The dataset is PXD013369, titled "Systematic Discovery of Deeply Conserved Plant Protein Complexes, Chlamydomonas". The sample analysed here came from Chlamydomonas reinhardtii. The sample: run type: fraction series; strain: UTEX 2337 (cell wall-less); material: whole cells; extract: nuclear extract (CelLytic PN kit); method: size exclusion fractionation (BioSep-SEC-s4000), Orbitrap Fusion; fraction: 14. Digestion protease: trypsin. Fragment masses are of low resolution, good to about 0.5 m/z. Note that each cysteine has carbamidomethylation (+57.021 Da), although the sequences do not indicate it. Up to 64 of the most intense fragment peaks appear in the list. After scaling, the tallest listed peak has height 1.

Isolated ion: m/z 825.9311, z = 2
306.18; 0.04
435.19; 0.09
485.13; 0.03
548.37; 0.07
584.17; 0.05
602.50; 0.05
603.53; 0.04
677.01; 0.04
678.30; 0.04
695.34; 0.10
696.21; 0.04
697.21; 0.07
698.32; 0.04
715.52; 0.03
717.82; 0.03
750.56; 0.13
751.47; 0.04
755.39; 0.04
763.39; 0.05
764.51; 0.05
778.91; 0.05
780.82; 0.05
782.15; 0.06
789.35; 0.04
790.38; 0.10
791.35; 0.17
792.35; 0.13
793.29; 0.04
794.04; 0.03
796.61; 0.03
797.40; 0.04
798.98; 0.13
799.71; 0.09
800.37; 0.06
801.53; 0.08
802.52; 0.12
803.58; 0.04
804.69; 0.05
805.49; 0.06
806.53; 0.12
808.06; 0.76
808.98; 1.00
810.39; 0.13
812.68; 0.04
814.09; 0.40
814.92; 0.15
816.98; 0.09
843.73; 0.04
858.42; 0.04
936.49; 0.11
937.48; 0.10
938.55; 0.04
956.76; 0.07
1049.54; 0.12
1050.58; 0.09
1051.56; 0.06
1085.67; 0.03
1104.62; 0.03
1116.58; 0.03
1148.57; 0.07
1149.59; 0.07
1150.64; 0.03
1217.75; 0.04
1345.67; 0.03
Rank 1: ESTGQVLLQFLEMR, 99%
Chemical formula: C72H119N19O23S | Precursor mass error: +1.8 ppm | Bond coverage: 7 of 13 | Protein: Small ribosomal subunit protein uS4c (rps4, P48270) | Neutral mass: 1649.848 Da | Order taken from the database: E1-Q5, L8-Q9, M13-R14
Fragment assignments:
306.18; 0.04 "y2"
435.19; 0.09 "y3"
485.13; 0.03 "b5-H2O"
548.37; 0.07 "y4"
584.17; 0.05 "b6-H2O"
602.50; 0.05 "?"
603.53; 0.04 "?"
677.01; 0.04 "?"
678.30; 0.04 "y5-NH3"
695.34; 0.10 "y5"
696.21; 0.04 "y5 isotope"
697.21; 0.07 "?"
698.32; 0.04 "?"
715.52; 0.03 "?"
717.82; 0.03 "?"
750.56; 0.13 "?"
751.47; 0.04 "?"
755.39; 0.04 "?"
763.39; 0.05 "?"
764.51; 0.05 "?"
778.91; 0.05 "?"
780.82; 0.05 "?"
782.15; 0.06 "?"
789.35; 0.04 "?"
790.38; 0.10 "?"
791.35; 0.17 "?"
792.35; 0.13 "?"
793.29; 0.04 "?"
794.04; 0.03 "?"
796.61; 0.03 "?"
797.40; 0.04 "?"
798.98; 0.13 "?"
799.71; 0.09 "?"
800.37; 0.06 "?"
801.53; 0.08 "?"
802.52; 0.12 "?"
803.58; 0.04 "?"
804.69; 0.05 "?"
805.49; 0.06 "?"
806.53; 0.12 "?"
808.06; 0.76 "?"
808.98; 1.00 "?"
810.39; 0.13 "b8-H2O"
812.68; 0.04 "?"
814.09; 0.40 "?"
814.92; 0.15 "?"
816.98; 0.09 "precursor-H2O^2"
843.73; 0.04 "?"
858.42; 0.04 "?"
936.49; 0.11 "y7"
937.48; 0.10 "?"
938.55; 0.04 "?"
956.76; 0.07 "?"
1049.54; 0.12 "y8"
1050.58; 0.09 "y8 isotope"
1051.56; 0.06 "?"
1085.67; 0.03 "b10-H2O"
1104.62; 0.03 "?"
1116.58; 0.03 "?"
1148.57; 0.07 "y9"
1149.59; 0.07 "?"
1150.64; 0.03 "?"
1217.75; 0.04 "?"
1345.67; 0.03 "b12"